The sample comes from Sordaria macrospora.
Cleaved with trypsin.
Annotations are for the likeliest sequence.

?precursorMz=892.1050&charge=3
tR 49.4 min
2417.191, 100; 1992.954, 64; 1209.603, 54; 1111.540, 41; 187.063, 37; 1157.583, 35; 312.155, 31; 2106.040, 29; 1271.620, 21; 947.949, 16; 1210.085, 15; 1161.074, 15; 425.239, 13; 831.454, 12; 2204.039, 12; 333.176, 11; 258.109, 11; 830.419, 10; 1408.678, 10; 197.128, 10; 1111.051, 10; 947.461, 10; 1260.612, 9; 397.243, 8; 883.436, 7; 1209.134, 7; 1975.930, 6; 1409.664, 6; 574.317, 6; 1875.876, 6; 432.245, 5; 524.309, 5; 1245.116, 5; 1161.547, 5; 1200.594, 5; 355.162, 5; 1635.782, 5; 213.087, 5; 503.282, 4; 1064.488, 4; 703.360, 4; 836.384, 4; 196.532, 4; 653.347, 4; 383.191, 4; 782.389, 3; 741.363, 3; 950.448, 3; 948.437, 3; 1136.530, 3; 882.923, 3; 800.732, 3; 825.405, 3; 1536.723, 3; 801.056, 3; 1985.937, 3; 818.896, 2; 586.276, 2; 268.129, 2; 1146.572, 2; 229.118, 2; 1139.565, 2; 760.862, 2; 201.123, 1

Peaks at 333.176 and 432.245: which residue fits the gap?
The residue matching the gap of 99.069 is valine (V), residue mass 99.068.

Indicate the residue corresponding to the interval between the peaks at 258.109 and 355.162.
Peak-to-peak difference 97.053; matches proline (P), residue mass 97.053.

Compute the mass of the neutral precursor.
Subtract 1.00728 from the m/z and multiply the result by 3: 2673.293 Da.

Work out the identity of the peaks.
| m/z | ion |
|---|---|
| 333.18 | y3 |
| 432.25 | y4 |
| 503.28 | y5 |
| 574.32 | y6 |
| 703.36 | y7 |
| 831.45 | y8 |
| 1157.58 | y11 |
| 1271.62 | y12 |
| 1408.68 | y13 |
| 1536.72 | y14 |
| 882.92 | y16++ |
| 947.46 | y17++ |
| 1992.95 | y18 |
| 2106.04 | y19 |
| 1111.05 | y20++ |
| 2417.19 | y22 |
| 258.11 | b3 |
| 355.16 | b4 |
| 1139.57 | y11-H2O |
| 1875.88 | y17-H2O |
| 1975.93 | y18-NH3 |
| 2204.04 | y20-NH3 |
| 1200.59 | y22-NH3++ |
| 197.13 | PV internal |
| 201.12 | DI-CO internal |
| 229.12 | DI internal |
| 312.16 | PVD internal |
| 383.19 | APVD internal |
| 425.24 | PVDI internal |
| 524.31 | PVDIV internal |
| 653.35 | PVDIVE internal |

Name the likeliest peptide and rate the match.
DAAPVDIVEEVQHNPNDKEAAVGEK
Assignment confidence: 0.99

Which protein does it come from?
Siderophore iron transporter (SMACR_06384, A0A8S8ZNW5), residues 11 to 35.

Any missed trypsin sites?
1 found, after K18.

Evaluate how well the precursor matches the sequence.
Error +1.9 ppm vs. calculated m/z 892.1033.

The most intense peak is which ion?
mz=2417.191; ion=y22; description=the last 22 residues (PVDIVEEVQHNPNDKEAAVGEK), charge 1+